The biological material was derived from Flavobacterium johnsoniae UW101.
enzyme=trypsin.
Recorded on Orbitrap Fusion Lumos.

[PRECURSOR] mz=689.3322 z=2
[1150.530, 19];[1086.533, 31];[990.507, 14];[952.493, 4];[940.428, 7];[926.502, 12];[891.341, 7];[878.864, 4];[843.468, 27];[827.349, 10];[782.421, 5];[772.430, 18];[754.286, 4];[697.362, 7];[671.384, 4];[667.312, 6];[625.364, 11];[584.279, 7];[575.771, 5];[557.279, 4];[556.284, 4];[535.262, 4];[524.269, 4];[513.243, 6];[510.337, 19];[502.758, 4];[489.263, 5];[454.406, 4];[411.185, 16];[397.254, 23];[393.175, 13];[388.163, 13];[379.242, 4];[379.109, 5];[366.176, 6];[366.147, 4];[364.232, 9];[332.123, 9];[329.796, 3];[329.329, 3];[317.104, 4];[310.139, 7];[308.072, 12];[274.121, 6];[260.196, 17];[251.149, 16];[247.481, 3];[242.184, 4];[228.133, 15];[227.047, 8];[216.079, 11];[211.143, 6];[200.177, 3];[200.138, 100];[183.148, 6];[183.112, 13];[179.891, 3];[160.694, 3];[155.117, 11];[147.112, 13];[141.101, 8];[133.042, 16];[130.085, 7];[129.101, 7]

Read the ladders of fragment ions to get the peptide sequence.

In neutral form, the 2+ precursor at m/z 689.3322 has a mass of 1376.650 Da.

y ladder from the C-terminus, baseline water + proton = 19.018:
y1 147.112: +128.094 = K
y2 260.196: +113.084 = L/I
y3 397.254: +137.058 = H
y4 510.337: +113.083 = L/I
y5 625.364: +115.027 = D
y6 772.430: +147.066 = F
y7 843.468: +71.038 = A
y8 990.507: +147.039 = M(+15.99)
y9 1150.530: +160.023 = C(+57.02)
Beyond the last y ion, up to the whole peptide (MH+): 227.13 = maybe A + R, or L/I + N, or Q + V; order not shown

From the N-terminus, the b series, with one proton (1.007) as its origin:
b2 228.133: +227.126 = maybe A + R, or L/I + N, or Q + V; order not shown
b3 388.163: +160.030 = C(+57.02)

Reading, N- to C-terminus: <gap 227.126>C(+57.02)M(+15.99)AFDLHLK (unresolved stretches are given as masses). Mass does not tell L from I, so L stands for either.

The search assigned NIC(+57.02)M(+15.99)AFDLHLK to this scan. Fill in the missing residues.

227.126 = NI (calculated 227.127)
Whole peptide: calculated 1376.658 Da, measured 1376.650.

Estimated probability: 99%
What each peak is: 147.112 = y1, 260.196 = y2, 397.254 = y3, 510.337 = y4, 625.364 = y5, 772.430 = y6, 843.468 = y7, 990.507 = y8, 1150.530 = y9, 575.771 = y9 2+, 228.133 = b2, 388.163 = b3, 129.101 = y1-H2O, 130.085 = y1-NH3, 242.184 = y2-H2O, 379.242 = y3-H2O, 926.502 = y8-CH4SO, 1086.533 = y9-CH4SO, 200.138 = a2, 251.149 = internal-LH, 274.121 = internal-IC(+57.02), 308.072 = internal-C(+57.02)M(+15.99), 364.232 = internal-LHL, 366.147 = internal-M(+15.99)AF, 366.176 = internal-DLH, 379.109 = internal-C(+57.02)M(+15.99)A, 513.243 = internal-FDLH, 133.042 = imm(C(cam))